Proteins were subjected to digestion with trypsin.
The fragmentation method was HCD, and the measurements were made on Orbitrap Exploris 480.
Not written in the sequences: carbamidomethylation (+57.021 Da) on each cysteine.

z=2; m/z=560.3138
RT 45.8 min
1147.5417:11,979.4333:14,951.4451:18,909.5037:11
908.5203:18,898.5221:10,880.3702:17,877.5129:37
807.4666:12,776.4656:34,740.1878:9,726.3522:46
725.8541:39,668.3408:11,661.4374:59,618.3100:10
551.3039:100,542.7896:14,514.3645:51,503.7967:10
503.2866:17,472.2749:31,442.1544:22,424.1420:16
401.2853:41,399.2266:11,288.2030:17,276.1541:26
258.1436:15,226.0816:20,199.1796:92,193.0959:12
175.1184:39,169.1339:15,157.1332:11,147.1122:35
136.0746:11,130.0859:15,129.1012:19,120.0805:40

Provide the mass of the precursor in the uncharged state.
The expression (m/z − 1.00728) × 2 evaluates to 1118.613 Da.

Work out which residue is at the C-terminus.
Residue: arginine (R).

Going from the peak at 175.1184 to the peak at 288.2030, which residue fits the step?
A gap of 113.0846 fits leucine or isoleucine (L/I), residue mass 113.0841.

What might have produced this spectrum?
1. QNTDFLLIR, probability 99%

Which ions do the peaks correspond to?
120.0805  imm F
175.1184  y1
226.0816  b2-NH3
288.2030  y2
401.2853  y3
442.1544  b4-NH3
514.3645  y4
551.3039  precursor-H2O²⁺
661.4374  y5
776.4656  y6
877.5129  y7

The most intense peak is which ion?
The peak at m/z 551.3039 belongs to precursor-H2O²⁺, i.e. the whole peptide after loss of water.